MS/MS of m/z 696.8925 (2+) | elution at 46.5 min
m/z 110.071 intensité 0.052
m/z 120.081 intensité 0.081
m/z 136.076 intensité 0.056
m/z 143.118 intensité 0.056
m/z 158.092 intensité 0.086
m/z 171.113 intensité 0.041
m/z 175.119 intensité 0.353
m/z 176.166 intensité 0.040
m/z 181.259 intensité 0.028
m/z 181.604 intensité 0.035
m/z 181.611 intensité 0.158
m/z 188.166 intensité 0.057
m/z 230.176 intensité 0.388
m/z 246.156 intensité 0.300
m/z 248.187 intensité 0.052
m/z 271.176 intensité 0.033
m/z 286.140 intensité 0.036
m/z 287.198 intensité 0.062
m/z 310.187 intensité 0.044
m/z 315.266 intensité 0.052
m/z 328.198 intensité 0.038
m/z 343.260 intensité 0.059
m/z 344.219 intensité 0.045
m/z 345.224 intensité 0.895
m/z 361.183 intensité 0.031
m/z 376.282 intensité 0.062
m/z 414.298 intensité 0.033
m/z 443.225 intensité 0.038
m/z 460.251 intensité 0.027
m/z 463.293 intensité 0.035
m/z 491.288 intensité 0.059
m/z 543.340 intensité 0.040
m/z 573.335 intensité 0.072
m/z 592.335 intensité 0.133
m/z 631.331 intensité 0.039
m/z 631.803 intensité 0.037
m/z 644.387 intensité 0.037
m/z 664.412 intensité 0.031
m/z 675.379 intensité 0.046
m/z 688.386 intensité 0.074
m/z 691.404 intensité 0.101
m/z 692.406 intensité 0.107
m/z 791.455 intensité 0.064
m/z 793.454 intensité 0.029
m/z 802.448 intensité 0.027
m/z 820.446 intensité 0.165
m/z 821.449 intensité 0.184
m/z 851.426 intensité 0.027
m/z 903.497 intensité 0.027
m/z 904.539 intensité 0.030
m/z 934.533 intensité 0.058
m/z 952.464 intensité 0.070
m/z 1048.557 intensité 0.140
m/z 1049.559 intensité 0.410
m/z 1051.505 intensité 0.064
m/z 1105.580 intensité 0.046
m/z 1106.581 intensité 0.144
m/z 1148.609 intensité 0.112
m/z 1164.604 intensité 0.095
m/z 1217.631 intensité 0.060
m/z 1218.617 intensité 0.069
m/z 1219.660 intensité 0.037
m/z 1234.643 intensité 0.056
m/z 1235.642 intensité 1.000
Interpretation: [TMT6plex]-GGFTVELN[Deamidated]GIR (confidence 0.99)
Modified residues: a TMT 6/10/11-plex tag on the N-terminus and deamidation on N8
Molecular formula: C59[13C]4H102N15[15N]O19
Mass error: +6.7 ppm
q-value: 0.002
Order taken from the database: none
Ion assignments:
175.119  y1 +R
345.224  y3 +GI
460.251  y4 +N[Deamidated]
573.335  y5 +L
1049.559  y9
1106.581  y10 +G
287.198  b1 +[TMT6plex]-G
344.219  b2 +G
491.288  b3 +F
592.335  b4 +T
691.404  b5 +V
820.446  b6 +E
1048.557  b8 +LN[Deamidated]
1105.580  b9 +G
158.092  y1-NH3
271.176  y2-NH3
328.198  y3-NH3
443.225  y4-NH3
802.448  b6-H2O
463.293  a3
688.386  p-NH3^2
143.118  int(GI-CO)
171.113  int(GI)
286.140  int(LN[Deamidated]G)
120.081  imm F

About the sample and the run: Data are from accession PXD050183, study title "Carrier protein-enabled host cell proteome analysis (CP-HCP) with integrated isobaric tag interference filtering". Organism(s): Escherichia coli. Experimental condition: strain: DH5-alpha; material: cell lysate digest; medium: LB broth. Cleaved with trypsin. Instrument: Orbitrap Fusion (fragmentation by HCD).